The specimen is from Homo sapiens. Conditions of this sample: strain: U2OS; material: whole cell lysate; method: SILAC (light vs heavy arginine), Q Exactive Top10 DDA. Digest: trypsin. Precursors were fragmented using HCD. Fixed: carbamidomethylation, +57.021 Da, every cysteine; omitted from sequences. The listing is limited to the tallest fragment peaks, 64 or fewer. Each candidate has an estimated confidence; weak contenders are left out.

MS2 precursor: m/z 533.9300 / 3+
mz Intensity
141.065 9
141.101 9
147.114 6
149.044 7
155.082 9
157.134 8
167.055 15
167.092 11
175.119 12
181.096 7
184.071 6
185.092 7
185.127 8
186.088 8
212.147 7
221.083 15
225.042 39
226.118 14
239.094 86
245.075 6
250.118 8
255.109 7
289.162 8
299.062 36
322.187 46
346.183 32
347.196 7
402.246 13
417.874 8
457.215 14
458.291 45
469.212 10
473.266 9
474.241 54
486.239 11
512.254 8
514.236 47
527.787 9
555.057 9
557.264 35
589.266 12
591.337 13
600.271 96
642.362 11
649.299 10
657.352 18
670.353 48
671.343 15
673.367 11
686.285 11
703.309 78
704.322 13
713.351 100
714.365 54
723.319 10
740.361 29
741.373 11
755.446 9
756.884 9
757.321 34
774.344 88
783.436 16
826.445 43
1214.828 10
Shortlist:
* [Carbamyl]-N[Deamidated]GRVEIIANDQGNR [90%]
PTMs: carbamylation on the N-terminus and deamidation on N1; Monoisotopic mass: 1598.7761 Da; Mass error: -4.9 ppm; Intensity explained: 42%; Backbone bonds with an ion: 9 of 13; Organism: Homo sapiens
Annotation: [(157.13, "int(IA-CO)"), (175.12, "y(1)"), (185.13, "int(IA)"), (186.09, "int(AN)"), (289.16, "y(2)"), (346.18, "y(3)"), (457.22, "y(4)-NH3"), (474.24, "y(4)"), (589.27, "y(5)"), (600.27, "b(5)"), (686.29, "y(6)-NH3"), (703.31, "y(6)"), (713.35, "b(6)"), (757.32, "y(7)-NH3"), (774.34, "y(7)"), (826.45, "b(7)")]